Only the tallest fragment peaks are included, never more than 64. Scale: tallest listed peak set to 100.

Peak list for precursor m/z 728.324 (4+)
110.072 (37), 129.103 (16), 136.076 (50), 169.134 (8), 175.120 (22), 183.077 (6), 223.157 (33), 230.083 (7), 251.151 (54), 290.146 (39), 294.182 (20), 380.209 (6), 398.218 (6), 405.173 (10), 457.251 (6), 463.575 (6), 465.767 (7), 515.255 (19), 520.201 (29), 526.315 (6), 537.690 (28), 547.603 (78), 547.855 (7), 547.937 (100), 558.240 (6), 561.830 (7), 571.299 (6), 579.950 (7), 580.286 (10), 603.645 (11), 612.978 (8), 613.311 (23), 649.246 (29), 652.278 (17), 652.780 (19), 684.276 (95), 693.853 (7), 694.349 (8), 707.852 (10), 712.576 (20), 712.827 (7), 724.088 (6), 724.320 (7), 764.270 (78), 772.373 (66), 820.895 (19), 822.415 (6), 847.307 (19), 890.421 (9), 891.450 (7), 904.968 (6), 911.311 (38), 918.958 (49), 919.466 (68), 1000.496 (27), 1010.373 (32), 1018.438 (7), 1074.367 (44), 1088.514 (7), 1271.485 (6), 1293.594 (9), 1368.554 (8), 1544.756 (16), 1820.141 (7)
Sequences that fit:
1) HLFKPSTFMTSHEPPVYM(+15.99)DEDDDR	secure
PTMs: oxidation on M18 | Explained intensity: 82% | Observed mass: 2909.267 Da
Matched peaks: 175.12 = y1; 290.15 = y2; 405.17 = y3; 520.20 = y4; 649.25 = y5; 764.27 = y6; 911.31 = y7; 1074.37 = y8; 537.69 = y8²⁺; 684.28 = y11²⁺; 251.15 = b2; 398.22 = b3; 526.32 = b4; 707.85 = b12²⁺; 772.37 = b13²⁺; 515.26 = b13³⁺; 820.90 = b14²⁺; 547.60 = b14³⁺; 579.95 = b15³⁺; 918.96 = b16²⁺; 612.98 = b16³⁺; 1000.50 = b17²⁺; 847.31 = y7-CH4SO; 1010.37 = y8-CH4SO; 652.28 = y11-CH4SO²⁺; 380.21 = b3-H2O; 223.16 = a2; 294.18 = PPV internal; 110.07 = Imm-H; 136.08 = Imm-Y; 547.94 = b14³⁺ M+1; 580.29 = b15³⁺ M+1; 652.78 = y11-CH4SO²⁺ M+1; 919.47 = b16²⁺ M+1

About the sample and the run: The sample under study is from Homo sapiens. Enzyme used for proteolysis: trypsin. Fragmentation method: HCD.